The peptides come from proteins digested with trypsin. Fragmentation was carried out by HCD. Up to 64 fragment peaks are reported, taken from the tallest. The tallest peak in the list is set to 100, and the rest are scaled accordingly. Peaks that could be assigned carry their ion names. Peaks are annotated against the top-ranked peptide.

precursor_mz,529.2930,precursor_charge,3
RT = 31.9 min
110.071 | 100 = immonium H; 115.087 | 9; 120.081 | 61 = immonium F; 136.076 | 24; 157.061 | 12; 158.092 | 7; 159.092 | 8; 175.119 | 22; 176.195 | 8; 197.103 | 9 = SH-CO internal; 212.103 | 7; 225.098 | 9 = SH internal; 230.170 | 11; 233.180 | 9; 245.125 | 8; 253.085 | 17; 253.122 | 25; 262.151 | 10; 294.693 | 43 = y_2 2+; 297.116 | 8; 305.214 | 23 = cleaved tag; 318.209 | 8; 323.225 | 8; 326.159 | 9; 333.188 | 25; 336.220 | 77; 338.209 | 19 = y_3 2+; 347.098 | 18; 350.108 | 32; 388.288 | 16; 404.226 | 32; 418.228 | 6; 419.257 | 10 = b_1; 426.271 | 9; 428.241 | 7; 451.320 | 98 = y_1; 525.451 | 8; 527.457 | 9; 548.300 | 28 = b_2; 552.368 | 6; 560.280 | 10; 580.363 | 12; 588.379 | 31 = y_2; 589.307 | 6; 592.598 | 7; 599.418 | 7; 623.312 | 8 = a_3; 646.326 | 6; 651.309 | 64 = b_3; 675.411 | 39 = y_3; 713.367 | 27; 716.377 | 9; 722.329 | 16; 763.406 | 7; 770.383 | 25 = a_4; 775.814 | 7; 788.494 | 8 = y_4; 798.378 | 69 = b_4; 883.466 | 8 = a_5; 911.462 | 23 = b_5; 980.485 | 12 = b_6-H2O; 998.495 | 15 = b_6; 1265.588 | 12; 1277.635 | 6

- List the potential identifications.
  (+304.21)-NECFLSHK(+304.21)
Posterior probability: 99%
Not ruled out: none in contention

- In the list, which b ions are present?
  b1, b2, b3, b4, b5 and b6.